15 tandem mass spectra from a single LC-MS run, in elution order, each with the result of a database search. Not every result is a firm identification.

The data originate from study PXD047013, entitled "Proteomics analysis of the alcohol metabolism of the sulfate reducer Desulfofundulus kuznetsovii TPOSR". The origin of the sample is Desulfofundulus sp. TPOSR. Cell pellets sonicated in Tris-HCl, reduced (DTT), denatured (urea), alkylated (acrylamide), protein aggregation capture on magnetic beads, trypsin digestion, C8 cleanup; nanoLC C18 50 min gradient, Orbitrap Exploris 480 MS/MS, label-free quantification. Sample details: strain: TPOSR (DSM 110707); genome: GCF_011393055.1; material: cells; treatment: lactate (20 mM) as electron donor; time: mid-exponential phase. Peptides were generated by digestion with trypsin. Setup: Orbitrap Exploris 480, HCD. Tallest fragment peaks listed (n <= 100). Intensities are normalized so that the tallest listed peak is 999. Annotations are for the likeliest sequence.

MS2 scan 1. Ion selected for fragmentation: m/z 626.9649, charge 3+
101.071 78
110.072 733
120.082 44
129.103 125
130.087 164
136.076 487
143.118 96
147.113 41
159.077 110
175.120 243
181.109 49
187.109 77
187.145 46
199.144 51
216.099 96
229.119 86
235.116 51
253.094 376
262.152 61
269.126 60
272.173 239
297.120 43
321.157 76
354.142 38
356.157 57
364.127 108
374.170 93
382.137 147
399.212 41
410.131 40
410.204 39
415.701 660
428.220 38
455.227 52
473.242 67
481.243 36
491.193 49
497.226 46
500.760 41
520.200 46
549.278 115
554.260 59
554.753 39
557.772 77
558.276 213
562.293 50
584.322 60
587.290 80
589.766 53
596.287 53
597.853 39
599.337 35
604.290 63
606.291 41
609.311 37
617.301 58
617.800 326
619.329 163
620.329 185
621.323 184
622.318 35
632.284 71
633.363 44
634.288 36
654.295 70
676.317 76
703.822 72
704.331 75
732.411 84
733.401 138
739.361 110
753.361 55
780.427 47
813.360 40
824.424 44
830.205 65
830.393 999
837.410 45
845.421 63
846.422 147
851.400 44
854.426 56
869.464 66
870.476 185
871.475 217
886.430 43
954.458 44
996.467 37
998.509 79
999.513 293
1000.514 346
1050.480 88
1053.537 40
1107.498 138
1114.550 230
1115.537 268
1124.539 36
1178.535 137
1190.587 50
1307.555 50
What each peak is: 101.07 = imm Q; 110.07 = imm H; 136.08 = imm Y; 159.08 = b2; 175.12 = y1; 262.15 = y2; 269.13 = internal PGN; 356.16 = b4-H2O; 374.17 = b4; 399.21 = y3; 415.70 = y7++; 455.23 = b5-H2O; 473.24 = b5; 497.23 = y8++; 554.26 = y10++; 589.77 = y11++; 654.30 = y12++; 676.32 = y5; 703.82 = y13++; 753.36 = y14++; 813.36 = y7-NH3; 830.39 = y7; 886.43 = b10; 1050.48 = y9; 1107.50 = y10; 1178.54 = y11
What it could be:
1. TGSQVVEAGGYPGNYHSR (prob. 99%)
Molecular formula: C80H119N25O28; Monoisotopic mass: 1877.8656 Da; Precursor neutral mass: 1877.873 Da; Residues the ladder does not order: T1-G2, S3-Q4, P12-G13, N14-Y15

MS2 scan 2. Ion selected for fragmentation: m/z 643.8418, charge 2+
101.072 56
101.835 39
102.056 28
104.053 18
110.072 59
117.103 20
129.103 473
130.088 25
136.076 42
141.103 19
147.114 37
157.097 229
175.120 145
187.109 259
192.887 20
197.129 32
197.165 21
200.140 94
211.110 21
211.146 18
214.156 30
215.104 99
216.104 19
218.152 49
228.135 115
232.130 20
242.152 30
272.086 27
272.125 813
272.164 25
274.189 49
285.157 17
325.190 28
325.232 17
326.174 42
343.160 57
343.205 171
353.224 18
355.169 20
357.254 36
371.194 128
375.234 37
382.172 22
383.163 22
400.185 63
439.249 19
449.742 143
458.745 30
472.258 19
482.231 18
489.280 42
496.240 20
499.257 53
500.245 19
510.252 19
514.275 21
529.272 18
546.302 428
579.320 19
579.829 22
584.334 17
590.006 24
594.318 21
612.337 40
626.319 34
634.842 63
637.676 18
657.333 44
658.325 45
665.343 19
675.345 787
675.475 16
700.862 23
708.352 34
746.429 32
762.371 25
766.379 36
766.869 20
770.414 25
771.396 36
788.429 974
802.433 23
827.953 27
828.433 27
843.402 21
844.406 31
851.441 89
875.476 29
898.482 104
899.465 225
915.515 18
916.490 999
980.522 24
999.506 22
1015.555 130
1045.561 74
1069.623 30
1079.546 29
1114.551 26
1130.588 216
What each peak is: 101.07 = imm Q; 102.06 = imm E; 129.10 = a2; 157.10 = b2; 175.12 = y1; 187.11 = internal VD-CO; 200.14 = internal VQ-CO; 214.16 = internal QI-CO; 215.10 = internal VD; 228.14 = internal VQ; 242.15 = internal QI; 272.13 = b3; 274.19 = y2; 343.16 = internal DVQ; 371.19 = b4; 375.23 = y3; 449.74 = y8-H2O++; 458.75 = y8++; 472.26 = y4-NH3; 482.23 = b5-NH3; 489.28 = y4; 499.26 = b5; 529.27 = y5-NH3; 546.30 = y5; 612.34 = b6; 634.84 = prec-H2O++; 657.33 = y6-H2O; 658.33 = y6-NH3; 675.35 = y6; 770.41 = y7-H2O; 771.40 = y7-NH3; 788.43 = y7; 898.48 = y8-H2O; 899.47 = y8-NH3; 916.49 = y8; 1015.56 = y9; 1130.59 = y10
What it could be:
1. GVDVQIEGNTVR (prob. 99%)
Molecular formula: C53H91N17O20; Monoisotopic mass: 1285.6626 Da; Precursor neutral mass: 1285.669 Da; Residues the ladder does not order: G1-V2

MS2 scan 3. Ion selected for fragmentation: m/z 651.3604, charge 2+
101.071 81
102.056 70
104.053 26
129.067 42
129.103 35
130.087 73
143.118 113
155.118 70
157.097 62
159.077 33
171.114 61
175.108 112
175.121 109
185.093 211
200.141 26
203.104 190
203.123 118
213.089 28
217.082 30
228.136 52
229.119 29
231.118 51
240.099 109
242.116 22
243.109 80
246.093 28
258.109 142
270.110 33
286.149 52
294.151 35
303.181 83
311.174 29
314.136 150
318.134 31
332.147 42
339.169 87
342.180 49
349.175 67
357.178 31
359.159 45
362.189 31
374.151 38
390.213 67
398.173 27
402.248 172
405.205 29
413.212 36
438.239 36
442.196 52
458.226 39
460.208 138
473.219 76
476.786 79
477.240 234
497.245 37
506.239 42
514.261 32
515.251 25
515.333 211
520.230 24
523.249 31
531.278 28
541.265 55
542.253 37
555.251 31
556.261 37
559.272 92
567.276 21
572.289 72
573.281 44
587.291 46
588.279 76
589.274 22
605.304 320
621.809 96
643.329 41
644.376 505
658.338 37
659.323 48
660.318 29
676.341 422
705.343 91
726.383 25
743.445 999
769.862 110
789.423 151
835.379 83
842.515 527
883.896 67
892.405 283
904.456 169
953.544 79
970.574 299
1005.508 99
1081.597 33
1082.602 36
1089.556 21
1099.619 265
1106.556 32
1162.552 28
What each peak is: none made
What it could be: no confident match
Precursor neutral mass: 1300.706 Da

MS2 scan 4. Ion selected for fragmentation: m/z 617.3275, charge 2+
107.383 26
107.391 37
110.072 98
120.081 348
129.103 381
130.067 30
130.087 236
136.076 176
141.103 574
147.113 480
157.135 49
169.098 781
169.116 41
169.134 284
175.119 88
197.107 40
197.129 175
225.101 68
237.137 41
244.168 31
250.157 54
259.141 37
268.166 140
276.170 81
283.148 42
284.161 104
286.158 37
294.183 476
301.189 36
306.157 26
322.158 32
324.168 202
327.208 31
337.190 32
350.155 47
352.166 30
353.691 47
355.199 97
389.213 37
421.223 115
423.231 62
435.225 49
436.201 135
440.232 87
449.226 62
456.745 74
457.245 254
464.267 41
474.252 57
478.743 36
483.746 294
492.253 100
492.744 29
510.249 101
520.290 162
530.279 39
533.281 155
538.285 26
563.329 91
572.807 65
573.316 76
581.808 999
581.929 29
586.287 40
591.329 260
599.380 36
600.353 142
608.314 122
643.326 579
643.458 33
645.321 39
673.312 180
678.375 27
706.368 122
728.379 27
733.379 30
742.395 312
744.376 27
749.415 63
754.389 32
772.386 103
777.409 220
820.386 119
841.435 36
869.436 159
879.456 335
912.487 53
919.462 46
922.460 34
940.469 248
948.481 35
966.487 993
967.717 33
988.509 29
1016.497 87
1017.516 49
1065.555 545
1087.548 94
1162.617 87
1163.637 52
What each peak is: 110.07 = imm H; 120.08 = imm F; 129.10 = y1-H2O; 130.09 = y1-NH3; 136.08 = imm Y; 141.10 = a2; 147.11 = y1; 169.10 = b2; 169.13 = internal PV-CO; 197.13 = internal PV; 225.10 = internal SH; 237.14 = internal HV; 250.16 = b3-H2O; 268.17 = b3; 276.17 = y2-H2O; 284.16 = internal PVS; 286.16 = internal VW; 294.18 = y2; 306.16 = internal VSH-H2O; 324.17 = internal VSH; 337.19 = b4-H2O; 355.20 = b4; 421.22 = internal PVSH; 440.23 = y6++; 457.25 = y3; 474.25 = b5-H2O; 483.75 = y7++; 510.25 = internal SHVW; 520.29 = internal PVSHV; 533.28 = y8++; 563.33 = a6; 572.81 = y9-H2O++; 573.32 = b6-H2O; 581.81 = y9++; 591.33 = b6; 643.33 = y4; 706.37 = internal PVSHVW; 742.40 = y5; 749.42 = a7; 777.41 = b7; 879.46 = y6; 922.46 = b8-H2O; 940.47 = b8; 948.48 = y7-H2O; 966.49 = y7; 1065.56 = y8; 1087.55 = b9; 1162.62 = y9
What it could be:
1. APVSHVWYFK (prob. 99%)
Molecular formula: C62H84N14O13; Monoisotopic mass: 1232.6342 Da; Precursor neutral mass: 1232.640 Da; Residues the ladder does not order: none

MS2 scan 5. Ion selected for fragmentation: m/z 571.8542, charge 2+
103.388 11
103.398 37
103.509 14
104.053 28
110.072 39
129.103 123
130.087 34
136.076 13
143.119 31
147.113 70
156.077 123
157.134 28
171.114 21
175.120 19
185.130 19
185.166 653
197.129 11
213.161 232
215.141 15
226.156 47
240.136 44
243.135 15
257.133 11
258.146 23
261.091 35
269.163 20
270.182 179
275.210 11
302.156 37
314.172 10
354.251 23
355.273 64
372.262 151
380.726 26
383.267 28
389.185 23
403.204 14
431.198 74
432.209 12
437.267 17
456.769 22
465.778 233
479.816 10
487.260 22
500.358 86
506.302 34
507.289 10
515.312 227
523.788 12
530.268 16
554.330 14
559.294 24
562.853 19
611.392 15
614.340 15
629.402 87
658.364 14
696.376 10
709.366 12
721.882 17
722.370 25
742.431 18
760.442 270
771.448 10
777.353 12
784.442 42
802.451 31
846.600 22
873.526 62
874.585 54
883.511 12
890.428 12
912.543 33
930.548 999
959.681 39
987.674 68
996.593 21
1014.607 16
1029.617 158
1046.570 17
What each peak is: 104.05 = imm M; 129.10 = y1-H2O; 130.09 = y1-NH3; 143.12 = internal GL-CO; 147.11 = y1; 171.11 = internal GL; 185.17 = a2; 213.16 = b2; 226.16 = internal KP; 240.14 = internal EK-H2O; 258.15 = internal EK; 261.09 = internal ME; 270.18 = b3; 275.21 = y2; 302.16 = internal GLM; 354.25 = y3-H2O; 355.27 = a4; 372.26 = y3; 380.73 = y6++; 383.27 = b4; 389.19 = internal MEK; 431.20 = internal GLME; 437.27 = y7++; 456.77 = y8-H2O++; 465.78 = y8++; 500.36 = y4; 506.30 = y9-H2O++; 515.31 = y9++; 562.85 = prec-H2O++; 611.39 = y5-H2O; 629.40 = y5; 742.43 = y6-H2O; 760.44 = y6; 771.45 = b7; 873.53 = y7; 912.54 = y8-H2O; 930.55 = y8; 996.59 = b9; 1029.62 = y9
What it could be:
1. IVGLMEKPKK (prob. 99%)
Molecular formula: C52H95N13O13S; Monoisotopic mass: 1141.6893 Da; Precursor neutral mass: 1141.694 Da; Residues the ladder does not order: none

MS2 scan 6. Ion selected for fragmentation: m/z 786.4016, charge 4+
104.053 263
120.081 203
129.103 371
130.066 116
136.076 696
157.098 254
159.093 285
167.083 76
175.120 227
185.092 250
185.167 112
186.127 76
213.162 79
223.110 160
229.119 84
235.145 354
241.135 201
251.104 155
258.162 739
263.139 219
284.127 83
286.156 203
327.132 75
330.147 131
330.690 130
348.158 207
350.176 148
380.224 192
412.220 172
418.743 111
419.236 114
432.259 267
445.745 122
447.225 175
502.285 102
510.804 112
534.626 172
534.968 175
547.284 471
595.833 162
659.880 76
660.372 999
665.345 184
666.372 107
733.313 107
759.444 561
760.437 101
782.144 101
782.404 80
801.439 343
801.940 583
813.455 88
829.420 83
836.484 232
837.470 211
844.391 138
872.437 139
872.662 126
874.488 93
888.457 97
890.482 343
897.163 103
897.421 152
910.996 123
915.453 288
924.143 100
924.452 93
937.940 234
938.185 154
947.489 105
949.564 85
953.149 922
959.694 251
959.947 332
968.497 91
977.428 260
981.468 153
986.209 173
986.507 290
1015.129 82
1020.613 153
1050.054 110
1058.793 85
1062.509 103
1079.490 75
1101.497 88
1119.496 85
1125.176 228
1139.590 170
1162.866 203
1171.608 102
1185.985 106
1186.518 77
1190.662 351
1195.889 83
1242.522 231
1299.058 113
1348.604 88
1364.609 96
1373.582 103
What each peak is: 120.08 = imm F; 136.08 = imm Y; 159.09 = imm W; 175.12 = y1; 258.16 = a2; 286.16 = b2; 534.63 = y14+++; 595.83 = y10++; 659.88 = y11++; 801.44 = y14++; 801.94 = y14++ M+1; 1190.66 = y10
What it could be:
1. WVSADELDKYDFAPADKPFVEKIQSSR as its M+1 isotope (prob. 60%)
Precursor neutral mass: 3141.577 Da (M+1 peak)

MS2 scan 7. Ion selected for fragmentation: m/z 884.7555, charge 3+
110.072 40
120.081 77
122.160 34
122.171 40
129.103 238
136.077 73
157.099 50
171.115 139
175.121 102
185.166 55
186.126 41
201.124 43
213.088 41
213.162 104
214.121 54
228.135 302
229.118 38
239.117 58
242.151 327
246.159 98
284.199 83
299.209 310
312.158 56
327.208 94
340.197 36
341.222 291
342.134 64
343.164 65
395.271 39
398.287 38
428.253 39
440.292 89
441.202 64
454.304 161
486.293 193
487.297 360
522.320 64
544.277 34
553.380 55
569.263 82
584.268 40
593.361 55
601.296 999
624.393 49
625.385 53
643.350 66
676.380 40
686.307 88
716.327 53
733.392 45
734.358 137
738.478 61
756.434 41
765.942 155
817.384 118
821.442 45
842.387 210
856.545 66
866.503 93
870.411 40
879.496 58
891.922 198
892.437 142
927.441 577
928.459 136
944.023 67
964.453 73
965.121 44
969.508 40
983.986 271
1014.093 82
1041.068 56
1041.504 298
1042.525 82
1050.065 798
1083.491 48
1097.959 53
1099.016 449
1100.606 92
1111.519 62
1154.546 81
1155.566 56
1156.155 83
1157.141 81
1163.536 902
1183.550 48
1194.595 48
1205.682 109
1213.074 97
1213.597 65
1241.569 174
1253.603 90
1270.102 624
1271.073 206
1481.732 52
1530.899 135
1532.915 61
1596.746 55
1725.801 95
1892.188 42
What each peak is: none made
What it could be: none found
Precursor neutral mass: 2651.245 Da

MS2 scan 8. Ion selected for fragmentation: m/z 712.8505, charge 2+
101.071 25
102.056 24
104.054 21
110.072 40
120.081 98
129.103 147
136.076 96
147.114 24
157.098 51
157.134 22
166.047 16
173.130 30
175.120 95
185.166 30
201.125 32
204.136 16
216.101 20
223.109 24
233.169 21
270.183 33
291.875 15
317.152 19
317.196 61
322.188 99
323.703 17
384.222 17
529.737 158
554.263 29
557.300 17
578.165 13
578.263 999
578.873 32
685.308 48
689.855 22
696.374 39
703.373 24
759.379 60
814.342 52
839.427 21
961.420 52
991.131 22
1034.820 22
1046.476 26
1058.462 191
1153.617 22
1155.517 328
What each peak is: 102.06 = imm E; 104.05 = imm M; 120.08 = imm F; 129.10 = a2; 136.08 = imm Y; 157.10 = b2; 175.12 = y1; 270.18 = b3; 529.74 = y8++; 578.26 = y9++; 685.31 = y5; 814.34 = y6; 961.42 = y7; 1058.46 = y8; 1155.52 = y9
What it could be:
1. GVIPPFEM[+15.9949]GYE[+14.0157]R (prob. 85%)
Molecular formula: C65H97N15O19S; Monoisotopic mass: 1423.6806 Da; Precursor neutral mass: 1423.686 Da; Residues the ladder does not order: G1-V2, M8-E11

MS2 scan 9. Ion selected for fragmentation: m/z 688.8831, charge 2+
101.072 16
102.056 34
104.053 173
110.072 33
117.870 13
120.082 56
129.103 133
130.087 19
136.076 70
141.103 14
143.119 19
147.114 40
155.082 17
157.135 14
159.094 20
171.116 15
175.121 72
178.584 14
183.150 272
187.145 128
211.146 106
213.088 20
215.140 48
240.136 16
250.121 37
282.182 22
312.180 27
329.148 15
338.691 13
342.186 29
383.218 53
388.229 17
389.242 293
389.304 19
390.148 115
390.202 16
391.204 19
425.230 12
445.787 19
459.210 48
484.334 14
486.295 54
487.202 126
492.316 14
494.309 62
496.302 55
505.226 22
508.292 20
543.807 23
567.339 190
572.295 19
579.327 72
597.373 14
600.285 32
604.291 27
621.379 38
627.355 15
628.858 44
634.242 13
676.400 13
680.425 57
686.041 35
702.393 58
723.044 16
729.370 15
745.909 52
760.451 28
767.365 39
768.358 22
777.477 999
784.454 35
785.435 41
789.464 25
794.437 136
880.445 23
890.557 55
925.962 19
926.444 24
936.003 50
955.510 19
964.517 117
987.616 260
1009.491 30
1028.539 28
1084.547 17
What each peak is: 102.06 = imm E; 104.05 = imm M; 110.07 = imm H; 120.08 = imm F; 175.12 = y1; 183.15 = internal PL-CO; 211.15 = internal PL; 282.18 = internal PIA; 312.18 = y2; 342.19 = internal MPL; 383.22 = y3; 389.24 = y7++; 390.15 = b3; 445.79 = y8++; 459.21 = a4; 487.20 = b4; 494.31 = y9++; 496.30 = y4; 567.34 = y5; 572.30 = a5; 600.29 = b5; 680.43 = y6; 760.45 = y7-NH3; 777.48 = y7; 890.56 = y8; 987.62 = y9
What it could be:
1. [-18.0106]-EFMPLPIALAHR (prob. 75%)
Precursor neutral mass: 1375.752 Da

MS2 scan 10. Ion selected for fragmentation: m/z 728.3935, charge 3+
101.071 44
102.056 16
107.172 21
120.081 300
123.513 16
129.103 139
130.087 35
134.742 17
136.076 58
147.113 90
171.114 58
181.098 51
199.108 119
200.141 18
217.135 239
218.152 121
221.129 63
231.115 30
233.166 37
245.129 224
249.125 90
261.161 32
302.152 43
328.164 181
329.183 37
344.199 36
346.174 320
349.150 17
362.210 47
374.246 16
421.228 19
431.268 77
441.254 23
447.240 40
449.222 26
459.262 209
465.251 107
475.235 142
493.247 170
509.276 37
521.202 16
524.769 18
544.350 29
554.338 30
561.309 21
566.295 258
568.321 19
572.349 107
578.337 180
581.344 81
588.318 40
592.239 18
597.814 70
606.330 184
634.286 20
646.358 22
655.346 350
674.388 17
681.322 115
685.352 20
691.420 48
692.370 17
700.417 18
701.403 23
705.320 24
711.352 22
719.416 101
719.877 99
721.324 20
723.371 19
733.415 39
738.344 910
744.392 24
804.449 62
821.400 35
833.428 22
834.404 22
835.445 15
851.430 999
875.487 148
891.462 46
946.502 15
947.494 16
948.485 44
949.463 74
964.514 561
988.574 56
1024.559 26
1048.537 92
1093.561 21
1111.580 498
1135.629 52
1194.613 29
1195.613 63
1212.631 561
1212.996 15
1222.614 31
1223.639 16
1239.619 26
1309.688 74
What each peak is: 101.07 = imm Q; 102.06 = imm E; 120.08 = imm F; 129.10 = y1-H2O; 130.09 = y1-NH3; 136.08 = imm Y; 147.11 = y1; 475.24 = b8++; 524.77 = b9++; 568.32 = y10++; 692.37 = b6; 733.42 = y6; 804.45 = y7; 821.40 = b7; 875.49 = y8; 946.50 = y17++; 949.46 = b8; 988.57 = y9; 1048.54 = b9; 1135.63 = y10; 1195.61 = b10
What it could be:
1. KYGE[+14.0157]SLEQVFIAASELKEK (prob. 30%)
2. KYGESLE[+14.0157]QVFIAASELKEK (prob. 5%)
Precursor neutral mass: 2182.159 Da

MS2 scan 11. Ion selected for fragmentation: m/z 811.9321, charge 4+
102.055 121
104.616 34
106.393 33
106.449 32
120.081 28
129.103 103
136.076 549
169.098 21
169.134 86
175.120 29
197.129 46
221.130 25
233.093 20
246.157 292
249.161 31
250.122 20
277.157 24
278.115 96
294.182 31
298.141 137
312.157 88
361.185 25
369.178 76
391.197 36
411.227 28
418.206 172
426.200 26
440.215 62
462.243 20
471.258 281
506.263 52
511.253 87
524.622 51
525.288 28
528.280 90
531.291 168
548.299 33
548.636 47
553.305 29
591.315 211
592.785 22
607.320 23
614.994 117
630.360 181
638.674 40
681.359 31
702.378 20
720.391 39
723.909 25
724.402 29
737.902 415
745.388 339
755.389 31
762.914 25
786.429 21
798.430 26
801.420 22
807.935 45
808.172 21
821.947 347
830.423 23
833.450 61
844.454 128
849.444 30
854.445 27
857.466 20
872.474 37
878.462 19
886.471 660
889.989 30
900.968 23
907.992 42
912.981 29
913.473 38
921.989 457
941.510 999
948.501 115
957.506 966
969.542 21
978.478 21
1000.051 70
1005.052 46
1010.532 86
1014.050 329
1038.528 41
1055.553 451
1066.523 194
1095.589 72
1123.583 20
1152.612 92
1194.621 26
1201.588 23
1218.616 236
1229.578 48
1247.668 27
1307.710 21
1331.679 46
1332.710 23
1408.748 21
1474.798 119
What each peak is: none made
What it could be: unassigned
Precursor neutral mass: 3243.699 Da

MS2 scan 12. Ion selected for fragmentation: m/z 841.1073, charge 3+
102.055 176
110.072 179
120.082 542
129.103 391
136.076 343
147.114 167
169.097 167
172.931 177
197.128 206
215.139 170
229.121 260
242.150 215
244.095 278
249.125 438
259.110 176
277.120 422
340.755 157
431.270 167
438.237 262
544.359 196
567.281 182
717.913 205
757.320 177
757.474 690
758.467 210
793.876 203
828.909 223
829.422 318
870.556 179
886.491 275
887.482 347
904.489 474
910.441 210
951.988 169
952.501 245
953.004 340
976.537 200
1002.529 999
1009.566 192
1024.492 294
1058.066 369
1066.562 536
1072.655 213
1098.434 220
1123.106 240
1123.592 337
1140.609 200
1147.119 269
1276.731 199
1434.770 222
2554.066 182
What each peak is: 102.06 = a1; 120.08 = imm F; 129.10 = y1-H2O; 147.11 = y1; 197.13 = internal TI-H2O; 215.14 = internal TI; 242.15 = internal LQ; 249.13 = a2; 259.11 = b2-H2O; 277.12 = b2; 431.27 = y4; 544.36 = y5; 717.91 = y15++; 757.47 = y8; 870.56 = y9; 887.48 = y18++; 1002.53 = y20++; 1066.56 = y21++; 1072.66 = y11; 1123.11 = y22++; 1276.73 = y13
What it could be:
1. EFLQTED[-18.0106]ELSAGFTTIGGVLAGRK (prob. 50%)
2. EFLQTEDE[-18.0106]LSAGFTTIGGVLAGRK (prob. 30%)
Precursor neutral mass: 2520.300 Da

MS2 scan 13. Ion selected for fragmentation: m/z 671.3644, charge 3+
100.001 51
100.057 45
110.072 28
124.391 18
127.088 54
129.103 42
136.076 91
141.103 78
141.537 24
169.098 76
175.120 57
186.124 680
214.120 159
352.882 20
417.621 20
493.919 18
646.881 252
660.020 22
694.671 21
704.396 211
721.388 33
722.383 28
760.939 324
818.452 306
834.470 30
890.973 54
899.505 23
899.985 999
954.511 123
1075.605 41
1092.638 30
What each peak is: none made
What it could be: no peptide assigned
Precursor neutral mass: 2011.071 Da

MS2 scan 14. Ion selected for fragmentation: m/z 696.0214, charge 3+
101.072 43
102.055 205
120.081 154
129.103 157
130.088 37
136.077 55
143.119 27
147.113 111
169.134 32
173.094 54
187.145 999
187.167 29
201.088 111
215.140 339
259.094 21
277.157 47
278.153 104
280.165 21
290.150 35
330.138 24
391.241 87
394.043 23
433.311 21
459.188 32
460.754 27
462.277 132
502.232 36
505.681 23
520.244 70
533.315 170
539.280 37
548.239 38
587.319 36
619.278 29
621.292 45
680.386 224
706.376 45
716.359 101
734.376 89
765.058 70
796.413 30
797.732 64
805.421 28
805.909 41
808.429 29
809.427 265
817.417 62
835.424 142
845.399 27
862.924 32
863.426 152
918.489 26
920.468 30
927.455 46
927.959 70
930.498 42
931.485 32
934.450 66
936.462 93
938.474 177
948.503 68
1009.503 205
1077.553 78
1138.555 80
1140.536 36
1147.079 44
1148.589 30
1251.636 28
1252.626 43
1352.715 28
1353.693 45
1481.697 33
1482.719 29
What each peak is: none made
What it could be: no reliable match
Precursor neutral mass: 2085.042 Da

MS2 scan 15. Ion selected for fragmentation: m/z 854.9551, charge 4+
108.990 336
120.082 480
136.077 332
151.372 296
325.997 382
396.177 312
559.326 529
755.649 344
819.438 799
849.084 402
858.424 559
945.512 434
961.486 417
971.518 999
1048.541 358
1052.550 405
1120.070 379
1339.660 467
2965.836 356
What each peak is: 120.08 = imm F; 559.33 = y5; 819.44 = y7; 858.42 = b8; 971.52 = b9; 1048.54 = b20++
What it could be:
1. RSEAEITALPEEIAAAKEEGIQFIM[+15.9949]LTSPVR as its M+1 isotope (prob. 60%)
Precursor neutral mass: 3415.791 Da (M+1 peak)